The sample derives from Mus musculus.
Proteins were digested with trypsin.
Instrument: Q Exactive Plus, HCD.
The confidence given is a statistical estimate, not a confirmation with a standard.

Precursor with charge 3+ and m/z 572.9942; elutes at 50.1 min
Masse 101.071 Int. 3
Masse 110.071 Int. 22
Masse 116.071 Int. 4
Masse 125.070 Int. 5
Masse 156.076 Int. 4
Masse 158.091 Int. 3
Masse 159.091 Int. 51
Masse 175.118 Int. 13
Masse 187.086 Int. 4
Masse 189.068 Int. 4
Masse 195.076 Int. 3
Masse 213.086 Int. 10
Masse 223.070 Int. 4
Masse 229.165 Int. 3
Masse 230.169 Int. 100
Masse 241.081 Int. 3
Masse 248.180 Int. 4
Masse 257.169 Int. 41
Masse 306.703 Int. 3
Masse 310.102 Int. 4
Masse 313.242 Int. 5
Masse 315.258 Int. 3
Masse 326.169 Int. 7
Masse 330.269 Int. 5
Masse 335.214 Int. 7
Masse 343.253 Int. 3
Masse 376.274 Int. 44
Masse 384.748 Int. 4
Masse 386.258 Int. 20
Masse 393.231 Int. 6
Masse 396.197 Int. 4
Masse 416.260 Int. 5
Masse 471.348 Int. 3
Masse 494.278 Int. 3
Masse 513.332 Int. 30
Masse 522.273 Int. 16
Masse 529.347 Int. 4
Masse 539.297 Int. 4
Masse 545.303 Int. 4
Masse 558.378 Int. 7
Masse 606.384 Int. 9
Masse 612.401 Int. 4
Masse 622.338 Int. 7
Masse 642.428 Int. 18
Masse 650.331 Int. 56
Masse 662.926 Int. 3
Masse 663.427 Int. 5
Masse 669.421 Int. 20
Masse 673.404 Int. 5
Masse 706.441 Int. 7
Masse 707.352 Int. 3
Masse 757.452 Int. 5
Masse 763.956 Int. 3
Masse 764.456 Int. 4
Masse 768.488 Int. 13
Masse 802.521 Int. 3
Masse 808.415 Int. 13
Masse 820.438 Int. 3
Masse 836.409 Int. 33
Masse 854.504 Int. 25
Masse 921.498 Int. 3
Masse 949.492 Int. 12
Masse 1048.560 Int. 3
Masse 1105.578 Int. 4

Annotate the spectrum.
y1 +K(+229.16) 376.274
y2 +H 513.332
y2 2+ 257.169
y3 +V 612.401
y3 2+ 306.703
y4 +G 669.421
y4 2+ 335.214
y5 +V 768.488
y5 2+ 384.748
b1 +(+229.16)-Y 393.231
b2 +E 522.273
b3 +Q 650.331
b4 +W 836.409
b5 +I 949.492
b6 +V 1048.560
b7 +G 1105.578
a2 494.278
a3 622.338
a4 808.415
a5 921.498
imm Q 101.071
imm H 110.071
imm W 159.091
cleaved tag 230.169

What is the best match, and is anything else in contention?
(+229.16)-YEQWIVGVHK(+229.16)
Estimated probability: 0.99
Close rivals: n/a

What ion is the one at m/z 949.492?
m/z 949.492 is due to b5, that is, the first 5 residues (YEQWI), charge 1+.

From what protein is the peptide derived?
Antiviral innate immune response receptor RIG-I (Rigi, Q6Q899), residues 510 to 519.